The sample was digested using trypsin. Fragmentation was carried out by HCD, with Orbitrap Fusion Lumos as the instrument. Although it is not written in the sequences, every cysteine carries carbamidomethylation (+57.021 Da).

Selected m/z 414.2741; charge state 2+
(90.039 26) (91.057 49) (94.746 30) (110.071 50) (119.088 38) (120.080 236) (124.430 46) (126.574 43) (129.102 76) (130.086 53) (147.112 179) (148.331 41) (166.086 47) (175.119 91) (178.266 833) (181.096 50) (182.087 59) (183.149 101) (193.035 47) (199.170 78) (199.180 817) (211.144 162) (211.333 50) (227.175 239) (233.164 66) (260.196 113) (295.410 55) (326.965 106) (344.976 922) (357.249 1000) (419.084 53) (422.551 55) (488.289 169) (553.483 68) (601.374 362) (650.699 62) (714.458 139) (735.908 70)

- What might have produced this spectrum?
  LLLMPLK (confidence 99%)

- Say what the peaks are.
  {"y3": 357.249, "a2": 199.180, "y5": 601.374, "b2": 227.175, "y1": 147.112, "y4": 488.289, "int. PL": 211.144, "y6": 714.458, "y2": 260.196, "int. PL-CO": 183.149, "y1-H2O": 129.102, "y1-NH3": 130.086}

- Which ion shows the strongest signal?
  The peak at m/z 357.249 comes from y3, that is, the last 3 residues (PLK), charge 1+.

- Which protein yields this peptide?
  Anion exchange protein (SLC4A4, A0A8I5NF08, Papio anubis), residues 960 to 966.

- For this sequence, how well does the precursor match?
  Calculated m/z: 414.2748; error: -1.7 ppm.